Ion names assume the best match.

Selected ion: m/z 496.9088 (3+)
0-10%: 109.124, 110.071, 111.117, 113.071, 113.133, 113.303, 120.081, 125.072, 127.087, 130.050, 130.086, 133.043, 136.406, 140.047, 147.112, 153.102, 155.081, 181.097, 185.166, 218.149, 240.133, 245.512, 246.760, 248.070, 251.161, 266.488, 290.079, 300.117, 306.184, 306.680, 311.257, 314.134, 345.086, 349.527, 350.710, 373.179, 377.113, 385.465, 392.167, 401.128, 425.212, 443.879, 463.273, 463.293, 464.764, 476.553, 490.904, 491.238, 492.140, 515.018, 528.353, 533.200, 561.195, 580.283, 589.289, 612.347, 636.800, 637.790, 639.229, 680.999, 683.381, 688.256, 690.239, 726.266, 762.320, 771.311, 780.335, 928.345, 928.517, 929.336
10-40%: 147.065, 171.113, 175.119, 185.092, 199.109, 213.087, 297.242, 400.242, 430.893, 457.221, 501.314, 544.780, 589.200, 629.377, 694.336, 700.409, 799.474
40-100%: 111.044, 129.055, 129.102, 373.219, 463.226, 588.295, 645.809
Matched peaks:
y1 +R: 175.119
y3 +PT: 373.219
y4 +K: 501.314
y4^2+: 251.161
y5 +Q: 629.377
y6 +A: 700.409
y6^2+: 350.710
y7 +V: 799.474
y7^2+: 400.242
y8 +E: 928.517
y8^2+: 464.764
y9^2+ +C(cam): 544.780
y10^2+ +S: 588.295
y11^2+ +D: 645.809
y12^2+ +P: 694.336
y12^3+: 463.226
b2 +TP: 199.109
b3 +D: 314.134
b5 +SC(cam): 561.195
b6 +E: 690.239
y5-NH3: 612.347
y5-H2O^2+: 306.184
y5-NH3^2+: 306.680
y6-NH3: 683.381
y11-H2O^2+: 636.800
b2-H2O: 181.097
a2: 171.113
a5: 533.200
precursor-H2O^3+: 490.904
int. PD-CO: 185.092
int. PD: 213.087
int. SC(cam): 248.070
int. C(cam)E: 290.079
int. PDS: 300.117
int. SC(cam)E: 377.113
int. DSC(cam)E: 492.140
int. PDSC(cam)EV: 688.256
imm(C(cam)): 133.043
ID: TPDSC(cam)EVAQKPTR [99%]
Modifications: carbamidomethylation on C5
Elemental formula: C60H101N19O23S
Precursor error: +0.5 ppm
Share of listed intensity explained: 62%
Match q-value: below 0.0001
Source protein: MRH domain-containing protein (NEMVEDRAFT_v1g238581, A7RIP3)
Position in protein: 55-67
Taxon: Nematostella vectensis
Residues whose order the peaks leave open: P11-T12

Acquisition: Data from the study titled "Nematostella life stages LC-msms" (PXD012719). The sample was obtained from Nematostella vectensis. Enzyme used for proteolysis: trypsin. Recorded with HCD fragmentation (instrument: Q Exactive).